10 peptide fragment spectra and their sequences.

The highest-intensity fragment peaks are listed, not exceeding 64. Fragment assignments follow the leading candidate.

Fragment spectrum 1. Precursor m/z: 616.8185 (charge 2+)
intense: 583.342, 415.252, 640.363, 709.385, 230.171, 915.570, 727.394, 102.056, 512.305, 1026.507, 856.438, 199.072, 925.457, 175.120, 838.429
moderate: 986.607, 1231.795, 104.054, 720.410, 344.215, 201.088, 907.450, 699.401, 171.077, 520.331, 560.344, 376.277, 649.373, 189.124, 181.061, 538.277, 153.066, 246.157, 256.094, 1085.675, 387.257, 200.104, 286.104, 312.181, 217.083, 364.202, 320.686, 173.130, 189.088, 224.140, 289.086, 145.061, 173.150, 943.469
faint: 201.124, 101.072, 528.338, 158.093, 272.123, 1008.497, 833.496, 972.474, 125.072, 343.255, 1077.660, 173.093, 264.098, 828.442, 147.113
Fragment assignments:
y2	189.12
b1	344.22
b2	415.25
b3	512.31
b4	583.34
b5	640.36
b6	727.39
b7	856.44
b8	943.47
b6-H2O	709.39
b7-H2O	838.43
b8-H2O	925.46
b9-H2O	1026.51
a2	387.26
a6	699.40
a7	828.44
int GS	145.06
int ST-H2O	171.08
int TV-CO	173.13
int ST	189.09
int SE-H2O	199.07
int TV	201.12
int SE	217.08
imm. E	102.06
intact tag	230.17
Best candidate: [TMT6plex]-NAPAGSESTVA
Confidence: secure
Other candidates: none
Monoisotopic mass: 1231.6247 Da | Precursor mass error: -1.9 ppm | Matched intensity: 61% | Bonds covered: 9 of 10 | Taxon: Cupriavidus necator | Specificity: one end was not made by the enzyme

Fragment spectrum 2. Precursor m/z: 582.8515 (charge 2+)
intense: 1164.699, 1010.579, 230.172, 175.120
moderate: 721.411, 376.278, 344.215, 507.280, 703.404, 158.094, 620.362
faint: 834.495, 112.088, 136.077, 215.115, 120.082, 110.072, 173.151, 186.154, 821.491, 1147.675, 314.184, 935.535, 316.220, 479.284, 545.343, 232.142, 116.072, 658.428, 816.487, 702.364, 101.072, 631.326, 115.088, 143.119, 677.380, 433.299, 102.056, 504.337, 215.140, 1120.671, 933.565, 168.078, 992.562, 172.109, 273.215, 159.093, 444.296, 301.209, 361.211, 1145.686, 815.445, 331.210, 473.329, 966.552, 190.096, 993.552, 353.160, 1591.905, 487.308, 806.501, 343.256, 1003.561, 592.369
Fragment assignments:
y1	175.12
y2	232.14
y3	331.21
y4	444.30
y5	545.34
y6	658.43
y7	821.49
b1	344.22
b2	507.28
b3	620.36
b4	721.41
b5	834.50
b6	933.57
y1-NH3	158.09
y2-NH3	215.12
y3-NH3	314.18
b4-H2O	703.40
b5-H2O	816.49
a1	316.22
a2	479.28
a3	592.37
a5	806.50
precursor	1164.70
imm. R-NH3	112.09
imm. Y	136.08
intact tag	230.17
Best candidate: [TMT6plex]-NYLTIVGR
Confidence: secure
Other candidates: none
Monoisotopic mass: 1163.6865 Da | Precursor mass error: +1.6 ppm | Matched intensity: 63% | Bonds covered: 7 of 7 | Specificity: one end was not made by the enzyme

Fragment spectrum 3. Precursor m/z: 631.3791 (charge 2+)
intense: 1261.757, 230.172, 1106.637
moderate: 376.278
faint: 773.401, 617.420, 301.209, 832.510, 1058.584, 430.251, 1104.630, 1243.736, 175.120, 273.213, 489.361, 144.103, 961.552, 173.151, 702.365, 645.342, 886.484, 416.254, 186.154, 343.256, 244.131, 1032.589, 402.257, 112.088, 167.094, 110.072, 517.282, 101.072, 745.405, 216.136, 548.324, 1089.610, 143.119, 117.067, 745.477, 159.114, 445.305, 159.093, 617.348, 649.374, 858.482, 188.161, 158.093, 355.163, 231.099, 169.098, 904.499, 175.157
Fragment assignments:
y1	376.28
y2	489.36
y4	617.42
y5	745.48
y6	832.51
y7	961.55
b1	301.21
b2	430.25
b3	517.28
b4	645.34
b5	702.37
b6	773.40
b7	886.48
a1	273.21
a2	402.26
a4	617.35
a6	745.41
precursor	1261.76
imm. Q	101.07
intact tag	230.17
Best candidate: [TMT6plex]-AQ[Deamidated]SQGALK[TMT6plex]
Confidence: secure
Other candidates: none
Monoisotopic mass: 1260.7443 Da | Precursor mass error: -0.6 ppm | Matched intensity: 67% | Bonds covered: 7 of 7 | Taxon: Cupriavidus necator

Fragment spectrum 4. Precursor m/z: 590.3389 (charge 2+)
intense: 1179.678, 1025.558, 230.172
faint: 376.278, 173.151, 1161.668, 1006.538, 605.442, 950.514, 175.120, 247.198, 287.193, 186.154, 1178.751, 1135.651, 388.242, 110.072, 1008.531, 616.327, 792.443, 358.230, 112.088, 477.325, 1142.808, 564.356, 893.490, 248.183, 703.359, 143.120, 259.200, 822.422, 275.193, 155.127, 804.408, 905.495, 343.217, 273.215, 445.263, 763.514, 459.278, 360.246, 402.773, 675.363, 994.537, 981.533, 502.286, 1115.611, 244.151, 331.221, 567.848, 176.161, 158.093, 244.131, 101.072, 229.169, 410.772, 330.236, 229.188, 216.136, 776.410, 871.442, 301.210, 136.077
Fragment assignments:
y1	376.28
y2	477.33
y3	564.36
y6	792.44
y7	893.49
b1	287.19
b2	388.24
b3	445.26
b4	502.29
b5	616.33
b6	703.36
b7	804.41
a1	259.20
a2	360.25
a6	675.36
a7	776.41
precursor	1179.68
intact tag	230.17
Best candidate: [TMT6plex]-GTGGNSTK[TMT6plex]
Confidence: probable
Other candidates: none
Monoisotopic mass: 1178.6661 Da | Precursor mass error: -2.4 ppm | Matched intensity: 54% | Bonds covered: 7 of 7 | Taxon: Cupriavidus necator | Specificity: one end was not made by the enzyme

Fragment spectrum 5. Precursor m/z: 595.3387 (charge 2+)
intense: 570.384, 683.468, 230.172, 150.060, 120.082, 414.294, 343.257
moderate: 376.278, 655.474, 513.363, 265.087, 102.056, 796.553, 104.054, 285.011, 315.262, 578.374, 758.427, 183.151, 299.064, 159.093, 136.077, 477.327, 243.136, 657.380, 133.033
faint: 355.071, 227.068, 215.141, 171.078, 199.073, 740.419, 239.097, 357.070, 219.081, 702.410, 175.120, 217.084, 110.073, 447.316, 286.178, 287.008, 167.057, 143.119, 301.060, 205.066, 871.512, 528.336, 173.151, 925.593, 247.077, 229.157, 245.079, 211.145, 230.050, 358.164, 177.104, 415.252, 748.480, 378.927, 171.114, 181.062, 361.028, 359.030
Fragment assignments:
y1	150.06
y2	265.09
b1	343.26
b2	414.29
b3	513.36
b4	570.38
b5	683.47
b6	796.55
b7	925.59
y2-H2O	247.08
a1	315.26
a5	655.47
int AV-CO	143.12
int AV	171.11
int LE-CO	215.14
int ED-CO	217.08
int ED-H2O	227.07
int LE	243.14
int ED	245.08
int LED	358.16
imm. E	102.06
imm. M	104.05
intact tag	230.17
Best candidate: [TMT6plex]-IAVGLLEDM
Confidence: secure
Other candidates: none
Monoisotopic mass: 1188.6627 Da | Precursor mass error: +0.1 ppm | Matched intensity: 61% | Bonds covered: 8 of 8 | Taxon: Cupriavidus necator | Specificity: one end was not made by the enzyme

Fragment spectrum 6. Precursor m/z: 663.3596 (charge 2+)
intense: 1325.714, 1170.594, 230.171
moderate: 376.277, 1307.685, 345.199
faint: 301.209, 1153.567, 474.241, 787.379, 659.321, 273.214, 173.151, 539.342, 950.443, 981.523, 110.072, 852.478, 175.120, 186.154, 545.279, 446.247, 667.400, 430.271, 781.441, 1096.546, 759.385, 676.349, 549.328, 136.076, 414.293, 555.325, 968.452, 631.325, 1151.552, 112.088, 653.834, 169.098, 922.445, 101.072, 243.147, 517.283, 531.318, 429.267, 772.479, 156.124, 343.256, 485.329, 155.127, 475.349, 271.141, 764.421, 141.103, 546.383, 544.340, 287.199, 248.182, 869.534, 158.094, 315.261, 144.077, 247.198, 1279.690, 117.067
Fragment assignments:
y1	376.28
y2	539.34
y3	667.40
y4	781.44
y5	852.48
y6	981.52
b1	345.20
b2	474.24
b3	545.28
b4	659.32
b5	787.38
b6	950.44
y4-NH3	764.42
a2	446.25
a3	517.28
a4	631.33
a5	759.39
a6	922.45
precursor	1325.71
imm. Q	101.07
imm. Y	136.08
intact tag	230.17
Best candidate: [TMT6plex]-DEANQYK[TMT6plex]
Confidence: secure
Other candidates: none
Monoisotopic mass: 1324.7029 Da | Precursor mass error: +1.3 ppm | Matched intensity: 60% | Bonds covered: 6 of 6 | Taxon: Cupriavidus necator | Specificity: one end was not made by the enzyme

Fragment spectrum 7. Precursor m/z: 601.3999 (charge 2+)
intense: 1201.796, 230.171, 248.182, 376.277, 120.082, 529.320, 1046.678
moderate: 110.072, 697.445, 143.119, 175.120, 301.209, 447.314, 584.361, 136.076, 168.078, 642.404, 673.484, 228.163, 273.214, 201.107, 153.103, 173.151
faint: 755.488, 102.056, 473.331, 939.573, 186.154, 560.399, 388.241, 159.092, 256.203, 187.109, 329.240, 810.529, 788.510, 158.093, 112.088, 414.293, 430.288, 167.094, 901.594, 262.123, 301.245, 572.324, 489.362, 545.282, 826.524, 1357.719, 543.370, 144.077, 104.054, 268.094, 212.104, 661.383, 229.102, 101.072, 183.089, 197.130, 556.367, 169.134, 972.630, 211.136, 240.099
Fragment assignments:
y1	376.28
y2	447.31
y3	560.40
y4	673.48
y5	788.51
y6	901.59
b1	301.21
b2	414.29
b3	529.32
b4	642.40
b5	755.49
b6	826.52
y2-NH3	430.29
y3-NH3	543.37
a1	273.21
precursor	1201.80
intact tag	230.17
Best candidate: [TMT6plex]-ALDLIAK[TMT6plex]
Confidence: probable
Other candidates: none
Monoisotopic mass: 1200.7848 Da | Precursor mass error: +0.4 ppm | Matched intensity: 44% | Bonds covered: 6 of 6 | Taxon: Cupriavidus necator | Specificity: one end was not made by the enzyme

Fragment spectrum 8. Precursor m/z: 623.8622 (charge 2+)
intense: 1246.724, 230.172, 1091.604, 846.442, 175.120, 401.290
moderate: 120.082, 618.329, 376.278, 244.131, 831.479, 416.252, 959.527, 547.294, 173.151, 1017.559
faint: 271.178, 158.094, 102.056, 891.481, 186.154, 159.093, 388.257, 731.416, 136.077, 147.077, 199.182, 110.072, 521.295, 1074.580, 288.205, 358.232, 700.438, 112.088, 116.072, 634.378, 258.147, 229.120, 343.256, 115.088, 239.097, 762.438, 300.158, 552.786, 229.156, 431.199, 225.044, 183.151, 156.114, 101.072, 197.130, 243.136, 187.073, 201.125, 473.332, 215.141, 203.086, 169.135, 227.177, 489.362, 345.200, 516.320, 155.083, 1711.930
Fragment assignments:
y1	175.12
y2	288.21
y3	401.29
y4	516.32
y6	700.44
y7	831.48
b1	416.25
b2	547.29
b3	618.33
b4	731.42
b5	846.44
b6	959.53
y1-NH3	158.09
y2-NH3	271.18
a1	388.26
precursor	1246.72
int ALD	300.16
int MALD	431.20
imm. R-NH3	112.09
imm. W	159.09
intact tag	230.17
Best candidate: [TMT6plex]-WMALDLIR
Confidence: secure
Other candidates: none
Monoisotopic mass: 1245.7107 Da | Precursor mass error: -0.6 ppm | Matched intensity: 60% | Bonds covered: 7 of 7 | Taxon: Cupriavidus necator | Specificity: one end was not made by the enzyme

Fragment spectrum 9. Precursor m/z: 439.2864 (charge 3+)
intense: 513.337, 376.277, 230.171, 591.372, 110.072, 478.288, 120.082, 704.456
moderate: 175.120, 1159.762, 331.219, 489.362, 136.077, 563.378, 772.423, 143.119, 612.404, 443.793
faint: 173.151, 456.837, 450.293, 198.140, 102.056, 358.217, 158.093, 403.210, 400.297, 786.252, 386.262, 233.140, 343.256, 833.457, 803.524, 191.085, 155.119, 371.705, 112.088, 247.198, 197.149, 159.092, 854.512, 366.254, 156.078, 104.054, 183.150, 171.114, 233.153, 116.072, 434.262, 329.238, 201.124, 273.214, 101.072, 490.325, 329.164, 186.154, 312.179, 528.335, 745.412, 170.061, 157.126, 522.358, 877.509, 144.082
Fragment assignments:
y1	376.28
y2	513.34
y3	612.40
b1	331.22
b2	478.29
b3	591.37
b4	704.46
b5	803.52
a2	450.29
a3	563.38
imm. H	110.07
imm. F	120.08
intact tag	230.17
Best candidate: [TMT6plex]-TFILVHK[TMT6plex]
Confidence: secure
Other candidates: none
Monoisotopic mass: 1314.8429 Da | Precursor mass error: -4.2 ppm | Matched intensity: 61% | Bonds covered: 6 of 6 | Taxon: Cupriavidus necator | Specificity: one end was not made by the enzyme

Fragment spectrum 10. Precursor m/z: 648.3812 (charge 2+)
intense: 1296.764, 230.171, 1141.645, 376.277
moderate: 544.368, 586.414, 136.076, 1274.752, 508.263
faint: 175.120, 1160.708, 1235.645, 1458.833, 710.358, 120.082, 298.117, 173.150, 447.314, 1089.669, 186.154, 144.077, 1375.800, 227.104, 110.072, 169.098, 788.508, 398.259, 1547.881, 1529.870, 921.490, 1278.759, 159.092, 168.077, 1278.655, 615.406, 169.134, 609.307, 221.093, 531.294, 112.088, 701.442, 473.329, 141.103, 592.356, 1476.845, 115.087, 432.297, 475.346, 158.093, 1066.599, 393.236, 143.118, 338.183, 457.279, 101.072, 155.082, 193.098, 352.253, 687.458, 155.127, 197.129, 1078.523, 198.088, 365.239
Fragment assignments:
y1	376.28
y3	586.41
y4	687.46
y5	788.51
b1	393.24
b2	508.26
b3	609.31
b4	710.36
a1	365.24
imm. Y	136.08
intact tag	230.17
Best candidate: [TMT6plex]-YDTTPLK[TMT6plex]
Confidence: secure
Other candidates: none
Monoisotopic mass: 1294.7538 Da | Precursor mass error: -4.6 ppm | Matched intensity: 29% | Bonds covered: 5 of 6 | Specificity: one end was not made by the enzyme

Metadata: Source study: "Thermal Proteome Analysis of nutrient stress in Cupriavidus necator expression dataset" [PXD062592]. The biological material was derived from Cupriavidus necator H16. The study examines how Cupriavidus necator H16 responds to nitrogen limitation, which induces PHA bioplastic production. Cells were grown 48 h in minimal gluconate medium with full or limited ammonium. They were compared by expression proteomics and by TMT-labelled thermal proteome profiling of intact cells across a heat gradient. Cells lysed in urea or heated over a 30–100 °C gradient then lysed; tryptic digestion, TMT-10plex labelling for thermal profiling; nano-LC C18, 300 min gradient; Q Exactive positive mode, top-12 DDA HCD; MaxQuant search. Enzyme: trypsin. Instrument for these spectra: Q Exactive. Processing: isotope clusters collapsed and converted to charge 1; other peaks left as measured.